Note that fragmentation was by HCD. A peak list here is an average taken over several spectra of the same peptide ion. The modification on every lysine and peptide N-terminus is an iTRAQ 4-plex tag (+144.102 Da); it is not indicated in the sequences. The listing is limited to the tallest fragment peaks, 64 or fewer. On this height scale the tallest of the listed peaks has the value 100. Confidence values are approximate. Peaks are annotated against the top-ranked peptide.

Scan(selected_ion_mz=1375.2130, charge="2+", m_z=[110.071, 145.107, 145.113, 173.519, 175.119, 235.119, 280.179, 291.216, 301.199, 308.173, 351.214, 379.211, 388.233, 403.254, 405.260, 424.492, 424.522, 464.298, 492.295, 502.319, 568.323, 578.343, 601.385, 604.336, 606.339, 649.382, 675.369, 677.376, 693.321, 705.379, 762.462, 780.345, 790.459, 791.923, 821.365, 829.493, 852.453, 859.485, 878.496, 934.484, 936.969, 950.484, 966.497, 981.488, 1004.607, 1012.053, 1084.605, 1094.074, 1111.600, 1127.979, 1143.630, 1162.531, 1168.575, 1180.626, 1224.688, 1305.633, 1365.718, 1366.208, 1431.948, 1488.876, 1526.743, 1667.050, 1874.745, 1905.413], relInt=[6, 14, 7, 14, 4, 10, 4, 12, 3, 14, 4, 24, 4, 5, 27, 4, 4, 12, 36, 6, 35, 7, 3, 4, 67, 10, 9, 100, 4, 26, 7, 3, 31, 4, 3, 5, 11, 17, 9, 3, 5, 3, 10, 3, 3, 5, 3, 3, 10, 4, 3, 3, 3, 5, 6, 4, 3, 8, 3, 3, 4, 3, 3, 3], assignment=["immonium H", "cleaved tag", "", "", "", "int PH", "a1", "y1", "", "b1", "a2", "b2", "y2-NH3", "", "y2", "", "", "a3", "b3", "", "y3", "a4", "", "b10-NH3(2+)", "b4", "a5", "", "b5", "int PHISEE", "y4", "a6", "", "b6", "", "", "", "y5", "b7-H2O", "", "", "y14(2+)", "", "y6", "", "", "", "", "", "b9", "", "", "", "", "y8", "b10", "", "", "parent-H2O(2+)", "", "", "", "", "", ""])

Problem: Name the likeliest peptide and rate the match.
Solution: YALNALSPHISEETLNFHYNK
Certainty: high
Alternative assignments: none in contention

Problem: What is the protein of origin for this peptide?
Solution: Superoxide dismutase [Fe] (SODB, Q8IAY6), residues 10 to 30.

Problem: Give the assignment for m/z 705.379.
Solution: That peak, m/z 705.379, is y4: the last 4 residues (HYNK), charge 1+.